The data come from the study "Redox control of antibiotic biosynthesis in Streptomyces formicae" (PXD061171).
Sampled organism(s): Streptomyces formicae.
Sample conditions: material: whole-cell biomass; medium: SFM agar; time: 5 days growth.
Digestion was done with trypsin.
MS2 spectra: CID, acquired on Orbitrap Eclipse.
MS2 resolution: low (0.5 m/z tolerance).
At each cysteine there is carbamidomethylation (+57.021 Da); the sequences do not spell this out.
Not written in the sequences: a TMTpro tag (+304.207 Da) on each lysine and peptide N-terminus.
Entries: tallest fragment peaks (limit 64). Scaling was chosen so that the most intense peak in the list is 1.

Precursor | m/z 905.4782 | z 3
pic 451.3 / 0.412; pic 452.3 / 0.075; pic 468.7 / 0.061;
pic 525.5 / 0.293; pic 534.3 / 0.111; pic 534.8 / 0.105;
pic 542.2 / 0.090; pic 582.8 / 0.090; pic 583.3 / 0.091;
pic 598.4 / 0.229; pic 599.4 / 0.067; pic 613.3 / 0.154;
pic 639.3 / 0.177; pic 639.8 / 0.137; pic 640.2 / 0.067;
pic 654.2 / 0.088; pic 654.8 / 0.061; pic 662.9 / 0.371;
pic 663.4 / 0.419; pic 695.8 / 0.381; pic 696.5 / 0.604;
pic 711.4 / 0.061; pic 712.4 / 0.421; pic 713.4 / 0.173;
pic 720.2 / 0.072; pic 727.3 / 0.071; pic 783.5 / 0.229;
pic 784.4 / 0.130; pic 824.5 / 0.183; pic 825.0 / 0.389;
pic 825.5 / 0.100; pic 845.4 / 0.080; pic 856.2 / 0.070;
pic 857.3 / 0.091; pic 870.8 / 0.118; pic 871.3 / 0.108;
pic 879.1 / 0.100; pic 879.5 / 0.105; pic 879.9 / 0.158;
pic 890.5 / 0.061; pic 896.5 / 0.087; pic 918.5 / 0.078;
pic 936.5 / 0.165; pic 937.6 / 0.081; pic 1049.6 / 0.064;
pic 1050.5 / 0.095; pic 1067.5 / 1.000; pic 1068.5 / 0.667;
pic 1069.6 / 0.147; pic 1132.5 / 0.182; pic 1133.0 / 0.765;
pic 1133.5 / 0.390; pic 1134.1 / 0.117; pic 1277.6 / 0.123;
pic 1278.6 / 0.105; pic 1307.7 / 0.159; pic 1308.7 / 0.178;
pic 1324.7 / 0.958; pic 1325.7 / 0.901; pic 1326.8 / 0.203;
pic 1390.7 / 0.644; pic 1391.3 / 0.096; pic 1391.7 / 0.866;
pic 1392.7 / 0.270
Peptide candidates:
* SDNVDTMPLIPDSELANFK - 99%
Calculated mass: 2713.4130 Da
Intensity explained: 59%
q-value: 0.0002
Taxon: Streptomyces formicae
Observed mass: 2713.413 Da
Stretches of unproven order: S1-T6, P8-L9, P11-S13
Fragment assignments:
pic 451.3 / 0.412 y1+; pic 452.3 / 0.075 y1+ M+1; pic 468.7 / 0.061 b6++;
pic 525.5 / 0.293 none; pic 534.3 / 0.111 none; pic 534.8 / 0.105 none;
pic 542.2 / 0.090 none; pic 582.8 / 0.090 none; pic 583.3 / 0.091 none;
pic 598.4 / 0.229 y2+; pic 599.4 / 0.067 y2+ M+1; pic 613.3 / 0.154 none;
pic 639.3 / 0.177 b9++; pic 639.8 / 0.137 none; pic 640.2 / 0.067 none;
pic 654.2 / 0.088 none; pic 654.8 / 0.061 none; pic 662.9 / 0.371 y9++;
pic 663.4 / 0.419 none; pic 695.8 / 0.381 b10++; pic 696.5 / 0.604 none;
pic 711.4 / 0.061 none; pic 712.4 / 0.421 y3+; pic 713.4 / 0.173 y3+ M+1;
pic 720.2 / 0.072 none; pic 727.3 / 0.071 none; pic 783.5 / 0.229 y4+;
pic 784.4 / 0.130 y4+ M+1; pic 824.5 / 0.183 y12++; pic 825.0 / 0.389 none;
pic 825.5 / 0.100 none; pic 845.4 / 0.080 b13++; pic 856.2 / 0.070 none;
pic 857.3 / 0.091 none; pic 870.8 / 0.118 none; pic 871.3 / 0.108 none;
pic 879.1 / 0.100 none; pic 879.5 / 0.105 y5-NH3+; pic 879.9 / 0.158 none;
pic 890.5 / 0.061 none; pic 896.5 / 0.087 y5+; pic 918.5 / 0.078 b6-H2O+;
pic 936.5 / 0.165 b6+; pic 937.6 / 0.081 b6+ M+1; pic 1049.6 / 0.064 b7-H2O+;
pic 1050.5 / 0.095 none; pic 1067.5 / 1.000 b7+; pic 1068.5 / 0.667 b7+ M+1;
pic 1069.6 / 0.147 none; pic 1132.5 / 0.182 none; pic 1133.0 / 0.765 b18++;
pic 1133.5 / 0.390 none; pic 1134.1 / 0.117 none; pic 1277.6 / 0.123 b9+;
pic 1278.6 / 0.105 b9+ M+1; pic 1307.7 / 0.159 y9-NH3+; pic 1308.7 / 0.178 none;
pic 1324.7 / 0.958 y9+; pic 1325.7 / 0.901 y9+ M+1; pic 1326.8 / 0.203 none;
pic 1390.7 / 0.644 b10+; pic 1391.3 / 0.096 none; pic 1391.7 / 0.866 none;
pic 1392.7 / 0.270 none